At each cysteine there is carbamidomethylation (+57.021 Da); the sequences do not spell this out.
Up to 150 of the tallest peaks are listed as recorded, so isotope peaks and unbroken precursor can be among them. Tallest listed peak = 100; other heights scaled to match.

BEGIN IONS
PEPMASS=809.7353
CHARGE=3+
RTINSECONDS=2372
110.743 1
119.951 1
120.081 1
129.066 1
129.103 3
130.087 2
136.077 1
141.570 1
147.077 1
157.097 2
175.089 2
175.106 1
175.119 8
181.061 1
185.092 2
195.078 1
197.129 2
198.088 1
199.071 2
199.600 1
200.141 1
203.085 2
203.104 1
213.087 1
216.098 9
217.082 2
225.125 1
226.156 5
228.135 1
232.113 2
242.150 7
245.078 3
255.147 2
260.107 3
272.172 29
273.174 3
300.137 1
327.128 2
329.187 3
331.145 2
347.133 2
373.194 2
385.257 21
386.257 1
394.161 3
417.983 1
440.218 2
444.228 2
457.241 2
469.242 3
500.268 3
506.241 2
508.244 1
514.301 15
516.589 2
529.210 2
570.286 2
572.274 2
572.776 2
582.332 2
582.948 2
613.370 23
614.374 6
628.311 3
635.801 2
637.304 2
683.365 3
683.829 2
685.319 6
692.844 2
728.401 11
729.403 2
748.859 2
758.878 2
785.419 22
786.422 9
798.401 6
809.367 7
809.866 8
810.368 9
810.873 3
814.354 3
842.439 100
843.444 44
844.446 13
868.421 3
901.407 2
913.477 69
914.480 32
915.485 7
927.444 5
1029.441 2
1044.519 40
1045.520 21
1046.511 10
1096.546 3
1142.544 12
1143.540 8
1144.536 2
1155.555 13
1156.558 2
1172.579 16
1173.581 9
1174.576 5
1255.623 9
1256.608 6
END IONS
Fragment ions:
175.119 → y1+
272.172 → y2+
385.257 → y3+
514.301 → y4+
613.370 → y5+
728.401 → y6+
785.419 → y7+
842.439 → y8+
913.477 → y9+
457.241 → y9++
1044.519 → y10+
1172.579 → y11+
582.332 → b5+
798.401 → b7+
927.444 → b8+
1142.544 → b10+
1255.623 → b11+
628.311 → b11++
255.147 → y2-NH3+
1155.555 → y11-NH3+
683.829 → b12-NH3++
748.859 → b13-H2O++
129.066 → int(AG)
175.089 → int(MA-CO)
198.088 → int(SQ-H2O)
199.071 → int(TD-H2O)
203.085 → int(MA)
216.098 → int(SQ)
217.082 → int(TD)
226.156 → int(PK)
232.113 → int(QM-CO)
242.150 → int(QI)
245.078 → int(DE)
260.107 → int(QM)
331.145 → int(QMA)
373.194 → int(IQM)
444.228 → int(IQMA)
469.242 → int(PKNE)
570.286 → int(PKNET)
685.319 → int(PKNETD)
273.174 → y2+ isotope
386.257 → y3+ isotope
614.374 → y5+ isotope
729.403 → y6+ isotope
786.422 → y7+ isotope
843.444 → y8+ isotope
844.446 → y8+ 2nd isotope
914.480 → y9+ isotope
915.485 → y9+ 2nd isotope
1045.520 → y10+ isotope
1143.540 → b10+ isotope
1144.536 → b10+ 2nd isotope
1156.558 → y11-NH3+ isotope
1173.581 → y11+ isotope
1174.576 → y11+ 2nd isotope
Proposed peptide: LPKNETDESQIQMAGGDVELPR
Estimated probability: 99%
Alternative assignments: -
Share of listed intensity explained: 84%
Backbone bonds with an ion: 15 of 21
Source protein: Complexin-3 (CPLX3, Q8WVH0)
Residues: 82-103
Organism: Homo sapiens
Neutral mass: 2426.184 Da
Order not shown by the fragments: L1-E5, T6-D7, S9-Q10

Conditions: The sample material stems from Homo sapiens. The sample was digested using trypsin. Precursors were fragmented using HCD.